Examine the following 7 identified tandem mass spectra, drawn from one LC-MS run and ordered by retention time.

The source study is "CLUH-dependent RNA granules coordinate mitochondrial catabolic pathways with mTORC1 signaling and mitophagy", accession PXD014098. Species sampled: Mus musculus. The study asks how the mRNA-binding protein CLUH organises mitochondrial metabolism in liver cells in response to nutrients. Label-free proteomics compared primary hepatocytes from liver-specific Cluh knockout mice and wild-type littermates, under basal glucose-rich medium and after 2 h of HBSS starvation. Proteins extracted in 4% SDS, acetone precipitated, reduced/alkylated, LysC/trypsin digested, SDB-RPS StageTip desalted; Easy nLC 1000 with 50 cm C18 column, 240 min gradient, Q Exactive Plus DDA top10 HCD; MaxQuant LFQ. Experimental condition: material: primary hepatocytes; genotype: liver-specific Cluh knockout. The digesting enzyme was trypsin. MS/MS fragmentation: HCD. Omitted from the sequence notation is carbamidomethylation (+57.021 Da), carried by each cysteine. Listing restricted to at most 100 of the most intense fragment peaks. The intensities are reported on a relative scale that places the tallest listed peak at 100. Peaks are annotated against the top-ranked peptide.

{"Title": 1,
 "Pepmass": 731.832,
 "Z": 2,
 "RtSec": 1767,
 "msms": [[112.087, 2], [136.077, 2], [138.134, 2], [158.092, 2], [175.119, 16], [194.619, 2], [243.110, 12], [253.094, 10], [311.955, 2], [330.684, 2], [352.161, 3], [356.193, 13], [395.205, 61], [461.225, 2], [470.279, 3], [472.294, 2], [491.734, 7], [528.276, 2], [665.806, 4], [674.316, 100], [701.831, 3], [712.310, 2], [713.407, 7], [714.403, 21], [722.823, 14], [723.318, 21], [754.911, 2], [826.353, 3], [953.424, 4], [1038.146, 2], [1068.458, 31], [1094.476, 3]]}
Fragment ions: [(175.119, "y1"), (395.205, "y3"), (712.310, "y6"), (826.353, "y7"), (491.734, "y8(2+)"), (674.316, "y11(2+)"), (253.094, "b2"), (352.161, "b3"), (953.424, "b8"), (1068.458, "b9"), (158.092, "y1-17"), (1094.476, "y9-17"), (665.806, "y11-17(2+)"), (722.823, "precursor-18(2+)"), (723.318, "precursor-17(2+)"), (112.087, "immonium R-17"), (136.077, "immonium Y")]
Candidate sequences:
- DHVERNAMDGYR [0.99]
Modifications: none; Chemical formula: C59H91N21O21S

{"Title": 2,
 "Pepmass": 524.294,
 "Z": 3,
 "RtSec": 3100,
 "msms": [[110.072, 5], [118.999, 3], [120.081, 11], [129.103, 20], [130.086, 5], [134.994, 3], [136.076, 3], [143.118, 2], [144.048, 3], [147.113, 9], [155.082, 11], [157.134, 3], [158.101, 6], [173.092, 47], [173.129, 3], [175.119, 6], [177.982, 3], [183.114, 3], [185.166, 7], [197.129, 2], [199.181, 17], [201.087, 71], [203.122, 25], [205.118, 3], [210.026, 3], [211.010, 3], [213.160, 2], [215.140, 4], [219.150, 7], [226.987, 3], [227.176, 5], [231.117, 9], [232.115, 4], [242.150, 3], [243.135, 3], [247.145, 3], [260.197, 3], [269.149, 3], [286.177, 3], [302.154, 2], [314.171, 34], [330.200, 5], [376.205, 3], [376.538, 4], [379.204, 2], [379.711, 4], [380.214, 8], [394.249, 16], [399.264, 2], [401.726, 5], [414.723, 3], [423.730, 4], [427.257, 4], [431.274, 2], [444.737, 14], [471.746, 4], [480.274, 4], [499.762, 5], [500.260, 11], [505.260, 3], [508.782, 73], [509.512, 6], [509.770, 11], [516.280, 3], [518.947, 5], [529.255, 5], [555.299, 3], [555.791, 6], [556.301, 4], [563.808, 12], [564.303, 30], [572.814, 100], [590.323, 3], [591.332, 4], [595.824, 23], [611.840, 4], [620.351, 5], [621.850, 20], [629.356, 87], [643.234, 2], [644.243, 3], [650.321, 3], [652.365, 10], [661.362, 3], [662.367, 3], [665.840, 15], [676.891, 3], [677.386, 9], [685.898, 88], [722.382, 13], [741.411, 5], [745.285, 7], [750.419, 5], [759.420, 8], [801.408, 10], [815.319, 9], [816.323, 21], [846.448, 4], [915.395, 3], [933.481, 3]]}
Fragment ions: [(147.113, "y1"), (431.274, "y3"), (394.249, "y6(2+)"), (480.274, "y8(2+)"), (508.782, "y9(2+)"), (572.814, "y10(2+)"), (629.356, "y11(2+)"), (685.898, "y12(2+)"), (750.419, "y13(2+)"), (201.087, "b2"), (314.171, "b3"), (427.257, "b4"), (129.103, "y1-18"), (130.086, "y1-17"), (563.808, "y10-18(2+)"), (564.303, "y10-17(2+)"), (620.351, "y11-18(2+)"), (676.891, "y12-18(2+)"), (677.386, "y12-17(2+)"), (741.411, "y13-18(2+)"), (173.092, "a2"), (286.177, "a3"), (399.264, "a4"), (199.181, "int. LL-28"), (215.140, "int. EL-28"), (227.176, "int. LL"), (242.150, "int. LQ"), (243.135, "int. EL")]
Candidate sequences:
- AELLQGGDSLRQRK [0.99]
Modifications: none; Chemical formula: C65H115N23O22

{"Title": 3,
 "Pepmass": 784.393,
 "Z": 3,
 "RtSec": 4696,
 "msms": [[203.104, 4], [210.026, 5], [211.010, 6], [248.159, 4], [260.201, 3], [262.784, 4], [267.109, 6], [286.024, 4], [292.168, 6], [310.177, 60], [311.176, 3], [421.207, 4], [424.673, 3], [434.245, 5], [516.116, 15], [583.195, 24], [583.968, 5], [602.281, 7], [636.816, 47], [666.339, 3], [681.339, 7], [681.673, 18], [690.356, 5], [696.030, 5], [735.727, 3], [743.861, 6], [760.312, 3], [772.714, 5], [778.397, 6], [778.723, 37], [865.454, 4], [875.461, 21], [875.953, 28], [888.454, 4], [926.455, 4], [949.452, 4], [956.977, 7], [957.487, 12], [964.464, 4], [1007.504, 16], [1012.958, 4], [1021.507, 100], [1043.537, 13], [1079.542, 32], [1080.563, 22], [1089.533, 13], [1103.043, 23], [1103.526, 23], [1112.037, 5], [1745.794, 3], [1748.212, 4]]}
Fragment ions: [(310.177, "y2"), (602.281, "y4"), (636.816, "y10(2+)"), (743.861, "y12(2+)"), (267.109, "b2"), (865.454, "b7"), (1079.542, "b9"), (690.356, "b12(2+)"), (875.461, "b15(2+)"), (956.977, "b16(2+)"), (1021.507, "b17(2+)"), (1103.043, "b18(2+)"), (292.168, "y2-18"), (421.207, "y3-18"), (681.339, "b12-18(2+)"), (778.397, "precursor-18(3+)"), (778.723, "precursor-17(3+)"), (957.487, "b16(2+) iso1")]
Candidate sequences:
- HETRLVEVDSGRQIEYEYK [0.90]
Modifications: none; Chemical formula: C102H159N29O35

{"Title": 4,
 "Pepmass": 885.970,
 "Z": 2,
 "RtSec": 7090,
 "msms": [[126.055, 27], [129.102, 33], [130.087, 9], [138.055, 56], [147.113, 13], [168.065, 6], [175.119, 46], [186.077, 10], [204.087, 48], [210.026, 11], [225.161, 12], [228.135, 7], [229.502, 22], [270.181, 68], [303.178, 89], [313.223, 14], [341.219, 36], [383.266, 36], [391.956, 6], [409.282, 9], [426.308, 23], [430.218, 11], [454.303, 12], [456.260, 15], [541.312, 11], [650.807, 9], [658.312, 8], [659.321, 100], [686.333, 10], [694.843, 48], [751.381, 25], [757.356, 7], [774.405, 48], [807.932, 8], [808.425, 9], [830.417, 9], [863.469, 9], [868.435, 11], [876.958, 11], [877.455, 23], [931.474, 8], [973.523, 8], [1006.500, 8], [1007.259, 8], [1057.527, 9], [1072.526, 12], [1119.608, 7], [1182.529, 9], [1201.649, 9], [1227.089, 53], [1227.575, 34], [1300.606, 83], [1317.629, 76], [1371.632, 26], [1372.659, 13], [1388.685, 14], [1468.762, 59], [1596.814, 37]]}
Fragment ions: [(175.119, "y1"), (303.178, "y2"), (774.405, "y5"), (1057.527, "y8"), (1317.629, "y10"), (659.321, "y10(2+)"), (1388.685, "y11"), (694.843, "y11(2+)"), (751.381, "y12(2+)"), (807.932, "y13(2+)"), (270.181, "b3"), (383.266, "b4"), (454.303, "b5"), (1468.762, "b13"), (1596.814, "b14"), (1300.606, "y10-17"), (650.807, "y10-17(2+)"), (1371.632, "y11-17"), (686.333, "y11-17(2+)"), (129.102, "a2"), (426.308, "a5"), (876.958, "precursor-18(2+)"), (877.455, "precursor-17(2+)")]
Candidate sequences:
- GVILAPYGPEWREQR [0.99]
Modifications: none; Chemical formula: C81H123N23O22

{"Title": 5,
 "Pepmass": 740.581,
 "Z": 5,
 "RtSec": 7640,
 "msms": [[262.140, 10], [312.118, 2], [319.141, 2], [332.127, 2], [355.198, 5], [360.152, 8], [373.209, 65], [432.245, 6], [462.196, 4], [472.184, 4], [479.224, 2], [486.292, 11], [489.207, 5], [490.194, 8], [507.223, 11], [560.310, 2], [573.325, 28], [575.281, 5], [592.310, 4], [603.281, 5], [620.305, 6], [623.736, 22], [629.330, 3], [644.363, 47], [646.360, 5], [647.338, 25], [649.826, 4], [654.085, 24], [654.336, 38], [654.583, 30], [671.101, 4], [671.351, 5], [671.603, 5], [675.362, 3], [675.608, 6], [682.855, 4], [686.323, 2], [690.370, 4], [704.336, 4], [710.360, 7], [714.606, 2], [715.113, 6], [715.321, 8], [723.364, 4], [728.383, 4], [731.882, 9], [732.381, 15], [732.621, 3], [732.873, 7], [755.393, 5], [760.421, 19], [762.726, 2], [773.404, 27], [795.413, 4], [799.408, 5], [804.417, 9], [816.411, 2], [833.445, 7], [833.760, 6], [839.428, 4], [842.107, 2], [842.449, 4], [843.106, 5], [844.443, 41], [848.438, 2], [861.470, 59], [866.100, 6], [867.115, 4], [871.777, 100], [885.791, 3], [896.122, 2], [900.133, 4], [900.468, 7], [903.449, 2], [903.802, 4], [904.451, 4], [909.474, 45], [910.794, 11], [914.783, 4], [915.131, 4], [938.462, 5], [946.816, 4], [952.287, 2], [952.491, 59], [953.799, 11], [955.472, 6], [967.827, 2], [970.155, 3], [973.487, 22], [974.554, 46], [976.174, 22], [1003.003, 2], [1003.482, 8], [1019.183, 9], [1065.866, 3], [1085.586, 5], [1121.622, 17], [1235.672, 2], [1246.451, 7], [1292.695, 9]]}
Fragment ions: [(373.209, "y3"), (486.292, "y4"), (573.325, "y5"), (644.363, "y6"), (773.404, "y7"), (844.443, "y8"), (973.487, "y9"), (332.127, "b3"), (715.321, "b12(2+)"), (795.413, "b20(3+)"), (833.445, "b21(3+)"), (871.777, "b22(3+)"), (909.474, "b23(3+)"), (952.491, "b24(3+)"), (976.174, "b25(3+)"), (1019.183, "b26(3+)"), (355.198, "y3-18"), (755.393, "y7-18"), (955.472, "y9-18"), (1003.003, "b17-18(2+)")]
Candidate sequences:
- AMEVDTEERPRDLVRKPYVVNDLEAEASLPEK [0.90]
Modifications: none; Chemical formula: C159H260N44O55S
Probably mixed in: STGNFLTLSQAVDK (2+), giving y2 262.140, b4 360.152, y4 432.245, b5 507.223, b6 620.305, y6 647.338, y7 760.421, y8 861.470, y9 974.554, y10 1121.622, y11 1235.672, y12 1292.695

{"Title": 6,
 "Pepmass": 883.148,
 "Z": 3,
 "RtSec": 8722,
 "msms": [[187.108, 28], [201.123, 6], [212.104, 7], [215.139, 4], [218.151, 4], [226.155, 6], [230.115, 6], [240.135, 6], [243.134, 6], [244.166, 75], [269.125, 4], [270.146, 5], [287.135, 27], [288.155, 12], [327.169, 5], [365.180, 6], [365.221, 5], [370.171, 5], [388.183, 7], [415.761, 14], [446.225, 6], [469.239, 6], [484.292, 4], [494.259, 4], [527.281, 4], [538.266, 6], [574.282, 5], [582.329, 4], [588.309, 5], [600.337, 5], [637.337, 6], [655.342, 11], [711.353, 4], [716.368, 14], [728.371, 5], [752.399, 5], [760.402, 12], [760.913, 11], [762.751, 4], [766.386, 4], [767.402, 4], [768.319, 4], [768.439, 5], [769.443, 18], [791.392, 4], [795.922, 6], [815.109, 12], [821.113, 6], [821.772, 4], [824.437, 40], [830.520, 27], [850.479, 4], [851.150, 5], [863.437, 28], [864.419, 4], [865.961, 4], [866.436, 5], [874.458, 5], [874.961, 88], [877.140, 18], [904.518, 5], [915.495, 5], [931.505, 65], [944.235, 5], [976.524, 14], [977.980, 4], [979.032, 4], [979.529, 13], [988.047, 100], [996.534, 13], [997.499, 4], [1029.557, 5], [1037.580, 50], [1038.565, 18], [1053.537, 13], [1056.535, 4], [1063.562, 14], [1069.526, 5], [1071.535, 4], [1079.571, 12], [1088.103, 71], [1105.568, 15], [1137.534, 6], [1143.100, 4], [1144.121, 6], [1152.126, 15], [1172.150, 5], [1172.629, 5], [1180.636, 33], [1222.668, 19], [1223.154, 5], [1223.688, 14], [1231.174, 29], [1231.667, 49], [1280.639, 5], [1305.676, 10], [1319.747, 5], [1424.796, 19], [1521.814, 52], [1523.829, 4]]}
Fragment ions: [(218.151, "y2"), (365.221, "y3"), (494.259, "y4"), (728.371, "y6"), (760.402, "y14(2+)"), (795.922, "y15(2+)"), (824.437, "y16(2+)"), (874.961, "y17(2+)"), (931.505, "y18(2+)"), (988.047, "y19(2+)"), (1037.580, "y20(2+)"), (1088.103, "y21(2+)"), (1152.126, "y22(2+)"), (1180.636, "y23(2+)"), (1231.174, "y24(2+)"), (821.113, "y24(3+)"), (187.108, "b2"), (288.155, "b3"), (574.282, "b6"), (201.123, "y2-17"), (865.961, "y17-18(2+)"), (866.436, "y17-17(2+)"), (979.032, "y19-18(2+)"), (979.529, "y19-17(2+)"), (1079.571, "y21-17(2+)"), (1222.668, "y24-17(2+)"), (270.146, "b3-18"), (327.169, "b4-18"), (655.342, "b7-18"), (768.439, "b8-18"), (1305.676, "b14-17"), (877.140, "precursor-18(3+)"), (212.104, "int. QT-18"), (215.139, "int. IT"), (230.115, "int. QT"), (269.125, "int. TGQ-18"), (287.135, "int. TGQ"), (388.183, "int. TGQT"), (1231.667, "y24(2+) iso1")]
Candidate sequences:
- SVTGQTVLITGAGHGIGRLTAYEFAK [0.99]
Modifications: none; Chemical formula: C118H191N33O36
Probably mixed in: DDTESLEIFQNEVAR (2+), giving y5 588.309, y6 716.368, y7 863.437, y8 976.524, y9 1105.568

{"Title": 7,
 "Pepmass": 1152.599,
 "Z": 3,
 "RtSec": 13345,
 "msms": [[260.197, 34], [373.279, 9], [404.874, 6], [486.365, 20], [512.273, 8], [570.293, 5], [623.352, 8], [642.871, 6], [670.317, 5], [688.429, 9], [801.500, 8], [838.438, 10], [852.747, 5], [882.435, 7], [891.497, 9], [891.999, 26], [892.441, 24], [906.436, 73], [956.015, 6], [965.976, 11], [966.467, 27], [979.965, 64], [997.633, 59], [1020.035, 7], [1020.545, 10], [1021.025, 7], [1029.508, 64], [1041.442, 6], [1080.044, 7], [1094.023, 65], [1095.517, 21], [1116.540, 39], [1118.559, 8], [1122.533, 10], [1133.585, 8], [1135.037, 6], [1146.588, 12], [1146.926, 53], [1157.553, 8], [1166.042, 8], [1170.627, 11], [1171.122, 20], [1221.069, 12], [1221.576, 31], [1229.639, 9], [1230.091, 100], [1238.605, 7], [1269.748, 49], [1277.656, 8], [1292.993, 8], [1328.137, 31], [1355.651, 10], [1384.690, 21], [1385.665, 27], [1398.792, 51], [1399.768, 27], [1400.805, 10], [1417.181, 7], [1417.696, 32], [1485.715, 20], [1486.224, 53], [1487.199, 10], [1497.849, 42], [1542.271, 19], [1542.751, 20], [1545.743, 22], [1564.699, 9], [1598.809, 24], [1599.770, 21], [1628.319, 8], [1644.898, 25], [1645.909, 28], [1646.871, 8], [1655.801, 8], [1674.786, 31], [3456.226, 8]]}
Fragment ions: [(260.197, "y2"), (373.279, "y3"), (486.365, "y4"), (688.429, "y6"), (801.500, "y7"), (997.633, "y9"), (1269.748, "y12"), (1398.792, "y13"), (1497.849, "y14"), (1644.898, "y15"), (891.497, "y16(2+)"), (956.015, "y17(2+)"), (1020.035, "y18(2+)"), (1170.627, "y21(2+)"), (623.352, "b5"), (838.438, "b7"), (1116.540, "b9"), (1417.696, "b12"), (1545.743, "b13"), (1674.786, "b14"), (906.436, "b15(2+)"), (979.965, "b16(2+)"), (1029.508, "b17(2+)"), (1094.023, "b18(2+)"), (1122.533, "b19(2+)"), (1166.042, "b20(2+)"), (1230.091, "b21(2+)"), (1328.137, "b23(2+)"), (1384.690, "b24(2+)"), (1485.715, "b26(2+)"), (1542.271, "b27(2+)"), (1598.809, "b28(2+)"), (1157.553, "b20-17(2+)"), (1221.069, "b21-18(2+)"), (1221.576, "b21-17(2+)"), (1146.588, "precursor-18(3+)"), (1146.926, "precursor-17(3+)"), (512.273, "int. PVLSD"), (1020.545, "y18(2+) iso1"), (1171.122, "y21(2+) iso1"), (1486.224, "b26(2+) iso1"), (1645.909, "y15 iso1")]
Candidate sequences:
- (-17.03)-QREILSQYDSTIQEHFVEGSQPVLSDLLLK [0.99]
Modifications: cyclisation to pyroglutamate on the N-terminus; Chemical formula: C154H243N39O51